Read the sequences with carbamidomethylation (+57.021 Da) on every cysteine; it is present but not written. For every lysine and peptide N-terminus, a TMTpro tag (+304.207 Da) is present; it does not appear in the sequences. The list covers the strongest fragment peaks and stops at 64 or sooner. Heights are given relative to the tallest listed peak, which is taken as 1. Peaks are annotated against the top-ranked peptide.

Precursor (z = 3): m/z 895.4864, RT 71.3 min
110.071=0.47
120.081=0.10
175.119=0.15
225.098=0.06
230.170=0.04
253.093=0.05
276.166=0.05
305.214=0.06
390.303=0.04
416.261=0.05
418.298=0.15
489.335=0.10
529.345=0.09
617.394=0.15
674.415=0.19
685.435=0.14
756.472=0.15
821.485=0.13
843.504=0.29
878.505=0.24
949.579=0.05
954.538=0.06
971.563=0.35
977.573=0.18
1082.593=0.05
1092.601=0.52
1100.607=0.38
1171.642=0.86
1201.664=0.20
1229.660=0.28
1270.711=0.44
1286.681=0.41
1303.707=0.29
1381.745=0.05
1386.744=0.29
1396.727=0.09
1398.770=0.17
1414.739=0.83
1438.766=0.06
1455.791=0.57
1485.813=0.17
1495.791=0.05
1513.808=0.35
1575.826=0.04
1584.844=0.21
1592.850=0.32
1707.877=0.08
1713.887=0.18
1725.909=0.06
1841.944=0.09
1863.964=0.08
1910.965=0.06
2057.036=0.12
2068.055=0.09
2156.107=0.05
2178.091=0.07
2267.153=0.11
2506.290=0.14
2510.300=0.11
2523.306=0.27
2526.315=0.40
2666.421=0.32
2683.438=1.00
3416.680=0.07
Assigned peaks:
ion	m/z
y1 +R	175.119
y3 +QL	416.261
y4 +L	529.345
y6 +GV	685.435
y7 +A	756.472
y8 +S	843.504
y9 +Q	971.563
y10 +E	1100.607
y11 +A	1171.642
y12 +V	1270.711
y13 +Q	1398.770
y14 +G	1455.791
y15 +H	1592.850
y16 +D	1707.877
y18 +GV	1863.964
y20 +GF	2068.055
y22 +AQ	2267.153
b1 +L	418.298
b2 +A	489.335
b3 +Q	617.394
b4 +G	674.415
b5 +F	821.485
b6 +G	878.505
b7 +V	977.573
b8 +D	1092.601
b9 +H	1229.660
b10 +G	1286.681
b11 +Q	1414.739
b12 +V	1513.808
b13 +A	1584.844
b14 +E	1713.887
b15 +Q	1841.944
b18 +SAG	2057.036
b19 +V	2156.107
y9-NH3	954.538
y10-H2O	1082.593
y13-NH3	1381.745
y14-NH3	1438.766
y15-NH3	1575.826
y21-H2O	2178.091
b11-H2O	1396.727
b12-H2O	1495.791
b16-H2O	1910.965
a1	390.303
a7	949.579
a9	1201.664
a11	1386.744
a12	1485.813
internal-DH-CO	225.098
internal-DH	253.093
immonium H	110.071
immonium F	120.081
tag ion	305.214
Candidates, best first:
1. LAQGFGVDHGQVAEQSAGVLQLR (99%)
PTMs: only the fixed ones; Monoisotopic mass: 2683.4367 Da; Error: +0.3 ppm; Explained intensity: 79%; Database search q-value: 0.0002; Protein's organism: Rattus norvegicus; Precursor neutral mass: 2683.437 Da; Stretches of unproven order: Q21-L22

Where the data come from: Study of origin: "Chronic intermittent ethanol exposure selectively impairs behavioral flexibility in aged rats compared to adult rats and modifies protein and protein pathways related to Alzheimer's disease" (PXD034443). The sample comes from Rattus norvegicus. Sample details: material: hippocampus; time: aged (70 weeks old at start); tmt mix: ethanol gavage and water gavage rats; fraction: 17. The protease used was trypsin. Data acquired on Q Exactive HF.